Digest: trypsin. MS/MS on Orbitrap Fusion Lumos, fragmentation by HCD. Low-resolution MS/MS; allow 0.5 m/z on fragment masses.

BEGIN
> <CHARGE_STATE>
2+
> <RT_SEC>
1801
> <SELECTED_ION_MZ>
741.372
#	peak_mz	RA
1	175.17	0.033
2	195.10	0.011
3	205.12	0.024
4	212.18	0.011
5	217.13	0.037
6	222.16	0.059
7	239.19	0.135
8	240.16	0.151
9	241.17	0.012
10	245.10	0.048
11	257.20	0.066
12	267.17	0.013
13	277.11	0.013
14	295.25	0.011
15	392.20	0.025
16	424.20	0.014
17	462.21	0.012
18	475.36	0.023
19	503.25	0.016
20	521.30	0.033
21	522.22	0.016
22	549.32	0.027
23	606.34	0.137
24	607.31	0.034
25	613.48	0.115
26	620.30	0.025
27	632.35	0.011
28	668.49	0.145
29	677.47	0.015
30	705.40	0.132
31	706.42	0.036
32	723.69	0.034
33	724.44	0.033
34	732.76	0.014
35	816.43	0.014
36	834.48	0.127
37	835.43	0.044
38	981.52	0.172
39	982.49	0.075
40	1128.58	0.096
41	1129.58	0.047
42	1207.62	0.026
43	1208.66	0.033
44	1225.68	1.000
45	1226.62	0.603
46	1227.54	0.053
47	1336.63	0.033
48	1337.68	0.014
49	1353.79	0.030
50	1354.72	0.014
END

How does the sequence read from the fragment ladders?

Precursor neutral mass is 1480.729 Da (m/z 741.372, charge state 2+).

With water plus a proton (19.018) as the starting point, the y ladder from the C-terminus reads:
y1 175.17: +156.15 = R
y 549.32: +374.15 = residues left unassigned
y 606.34: +57.02 = G
y 705.40: +99.06 = V
y 834.48: +129.08 = E
y 981.52: +147.04 = F
y 1128.58: +147.06 = F
y 1225.68: +97.10 = P
y 1353.79: +128.11 = K/Q
Difference between MH+ and the last y ion: 127.95 = K/Q

Putting the steps together: (K/Q)(K/Q)PFFEVG<374.15>R. This is not a full sequence.

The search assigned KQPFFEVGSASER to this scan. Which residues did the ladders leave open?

SASE weighs 374.144, for the gap of 374.15.
The whole peptide comes to 1480.731 Da, against 1480.729 measured.

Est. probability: 99%
Fragment annotation: 175.17 is y1; 239.19 is b2-H2O; 240.16 is b2-NH3; 257.20 is b2; 549.32 is y5; 606.34 is y6; 607.31 is y6 iso1; 613.48 is y11^2; 620.30 is a5; 668.49 is y12-H2O^2; 705.40 is y7; 706.42 is y7 iso1; 816.43 is y8-H2O; 834.48 is y8; 835.43 is y8 iso1; 981.52 is y9; 982.49 is y9 iso1; 1128.58 is y10; 1129.58 is y10 iso1; 1207.62 is y11-H2O; 1208.66 is y11-NH3; 1225.68 is y11; 1226.62 is y11 iso1; 1336.63 is y12-NH3; 1337.68 is y12-NH3 iso1; 1353.79 is y12; 1354.72 is y12 iso1